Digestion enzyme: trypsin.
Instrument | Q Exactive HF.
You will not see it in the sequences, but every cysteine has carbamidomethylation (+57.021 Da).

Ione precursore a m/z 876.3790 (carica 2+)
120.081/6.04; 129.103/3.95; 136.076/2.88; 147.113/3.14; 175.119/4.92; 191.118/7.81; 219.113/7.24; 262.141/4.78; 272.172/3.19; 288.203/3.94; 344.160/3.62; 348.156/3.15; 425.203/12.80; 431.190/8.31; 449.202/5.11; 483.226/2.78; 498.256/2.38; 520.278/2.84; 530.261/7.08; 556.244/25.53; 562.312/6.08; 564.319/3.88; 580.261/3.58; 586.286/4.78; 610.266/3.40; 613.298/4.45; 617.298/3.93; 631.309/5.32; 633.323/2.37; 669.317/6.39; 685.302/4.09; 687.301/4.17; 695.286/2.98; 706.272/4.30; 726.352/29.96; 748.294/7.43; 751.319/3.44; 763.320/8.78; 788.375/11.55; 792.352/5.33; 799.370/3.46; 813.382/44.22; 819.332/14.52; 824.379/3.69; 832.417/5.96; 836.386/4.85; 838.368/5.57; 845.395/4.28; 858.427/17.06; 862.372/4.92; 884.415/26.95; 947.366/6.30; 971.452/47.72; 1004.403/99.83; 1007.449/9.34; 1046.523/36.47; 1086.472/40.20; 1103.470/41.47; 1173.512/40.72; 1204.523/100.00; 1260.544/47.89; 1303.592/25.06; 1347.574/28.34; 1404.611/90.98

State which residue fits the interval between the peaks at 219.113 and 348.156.
Observed difference: 129.043. Matching residue: glutamate (E). Residue mass: 129.043.

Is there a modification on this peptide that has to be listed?
No, nothing to report.

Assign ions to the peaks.
| m/z | ion |
|---|---|
| 120.081 | imm. F |
| 129.103 | y1-H2O |
| 136.076 | imm. Y |
| 147.113 | y1 |
| 191.118 | a2 |
| 219.113 | b2 |
| 262.141 | y2 |
| 348.156 | b3 |
| 425.203 | y3 |
| 556.244 | y4 |
| 726.352 | y6 |
| 813.382 | y7 |
| 884.415 | y8 |
| 971.452 | y9 |
| 1086.472 | y10 |
| 1173.512 | y11 |
| 1260.544 | y12 |
| 1347.574 | y13 |

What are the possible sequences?
FAEGSSSDSASGLMYDK
Probability correct: 99%

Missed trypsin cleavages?
No site was missed.

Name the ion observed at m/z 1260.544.
m/z 1260.544 is labelled y12, which refers to the last 12 residues (SSDSASGLMYDK), charge 1+.

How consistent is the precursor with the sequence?
Error +4.5 ppm vs. calculated m/z 876.3751.

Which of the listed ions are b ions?
b2 and b3.